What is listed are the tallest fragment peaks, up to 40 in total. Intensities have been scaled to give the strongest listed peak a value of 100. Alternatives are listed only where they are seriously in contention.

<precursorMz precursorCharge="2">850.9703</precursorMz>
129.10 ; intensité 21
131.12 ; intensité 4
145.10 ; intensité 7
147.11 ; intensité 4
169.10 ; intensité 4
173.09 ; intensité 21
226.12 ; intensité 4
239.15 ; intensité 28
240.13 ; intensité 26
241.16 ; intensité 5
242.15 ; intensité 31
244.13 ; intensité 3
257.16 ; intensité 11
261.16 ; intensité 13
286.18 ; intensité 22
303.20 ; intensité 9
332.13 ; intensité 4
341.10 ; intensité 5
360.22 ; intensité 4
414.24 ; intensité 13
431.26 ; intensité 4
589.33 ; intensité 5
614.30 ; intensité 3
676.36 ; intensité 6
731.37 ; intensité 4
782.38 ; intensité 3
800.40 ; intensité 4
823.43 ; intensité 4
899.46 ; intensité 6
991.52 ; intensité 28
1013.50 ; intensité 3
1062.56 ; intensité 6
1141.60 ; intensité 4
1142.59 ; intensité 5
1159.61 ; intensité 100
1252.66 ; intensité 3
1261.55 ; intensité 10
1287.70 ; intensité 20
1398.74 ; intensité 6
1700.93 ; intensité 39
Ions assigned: 147.11 -> y1, 261.16 -> y2, 360.22 -> y3, 431.26 -> y4, 589.33 -> y6, 676.36 -> y7, 823.43 -> y8, 991.52 -> y10, 1062.56 -> y11, 1159.61 -> y12, 1287.70 -> y13, 173.09 -> b2, 286.18 -> b3, 414.24 -> b4, 129.10 -> y1-18, 244.13 -> y2-17, 1141.60 -> y12-18, 1142.59 -> y12-17, 1398.74 -> y14-17, 1252.66 -> b13-18, 145.10 -> a2, 1700.93 -> precursor, 169.10 -> PA internal, 240.13 -> APA internal, 242.15 -> IQ internal, 257.16 -> QK internal
Proposed peptides:
#1 TAIQKPAPAFSGTAVNK (prob. 0.99)
Theoretical neutral mass: 1699.9257 Da
Mass error: +0.2 ppm
Species: Nematostella vectensis
Neutral mass: 1699.926 Da

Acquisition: The sample material stems from Nematostella vectensis. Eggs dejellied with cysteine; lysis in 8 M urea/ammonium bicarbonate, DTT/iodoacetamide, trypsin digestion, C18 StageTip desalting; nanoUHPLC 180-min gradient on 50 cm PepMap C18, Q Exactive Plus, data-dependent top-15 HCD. Digestion protease: trypsin. The software merged each recognised isotope cluster into one peak at charge 1.